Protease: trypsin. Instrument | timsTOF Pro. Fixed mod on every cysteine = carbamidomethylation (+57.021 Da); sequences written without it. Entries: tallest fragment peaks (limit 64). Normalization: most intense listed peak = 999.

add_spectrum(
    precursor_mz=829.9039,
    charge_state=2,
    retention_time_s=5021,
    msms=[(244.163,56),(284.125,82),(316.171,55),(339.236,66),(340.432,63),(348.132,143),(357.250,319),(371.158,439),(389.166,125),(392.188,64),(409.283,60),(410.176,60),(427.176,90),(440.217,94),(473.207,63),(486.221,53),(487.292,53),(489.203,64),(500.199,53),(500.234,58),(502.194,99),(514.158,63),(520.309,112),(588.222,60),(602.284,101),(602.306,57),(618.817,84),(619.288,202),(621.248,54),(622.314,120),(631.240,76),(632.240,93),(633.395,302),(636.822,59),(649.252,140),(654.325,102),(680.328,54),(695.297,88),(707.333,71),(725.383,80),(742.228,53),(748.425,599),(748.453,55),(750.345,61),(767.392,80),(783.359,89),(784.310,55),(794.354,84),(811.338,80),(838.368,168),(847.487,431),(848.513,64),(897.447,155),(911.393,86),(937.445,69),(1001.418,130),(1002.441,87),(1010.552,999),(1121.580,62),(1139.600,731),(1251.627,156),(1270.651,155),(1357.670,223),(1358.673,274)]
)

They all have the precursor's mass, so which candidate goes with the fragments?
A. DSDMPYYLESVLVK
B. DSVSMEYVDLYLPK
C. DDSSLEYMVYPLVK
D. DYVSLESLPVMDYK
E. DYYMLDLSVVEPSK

Best fit: B
Matching the b and y ions to the spectrum gives 0 for A, 13 for B, 0 for C, 2 for D and 1 for E.

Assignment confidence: 0.99
Fragment assignments: 1010.552 [y8+]; 1139.600 [y9+]; 748.425 [y6+]; 371.158 [b4-H2O+]; 847.487 [y7+]; 357.250 [y3+]; 633.395 [y5+]; 1358.673 [y11+ iso1]; 1357.670 [y11+]; 1270.651 [y10+]; 649.252 [b6+]; 389.166 [b4+]; 520.309 [y4+]; 502.194 [b5-H2O+]; 911.393 [b8+]; 284.125 [b3-H2O+]; 631.240 [b6-H2O+]; 339.236 [y3-H2O+]; 1121.580 [y9-H2O+]; 244.163 [y2+]; 487.292 [internal-LYLP]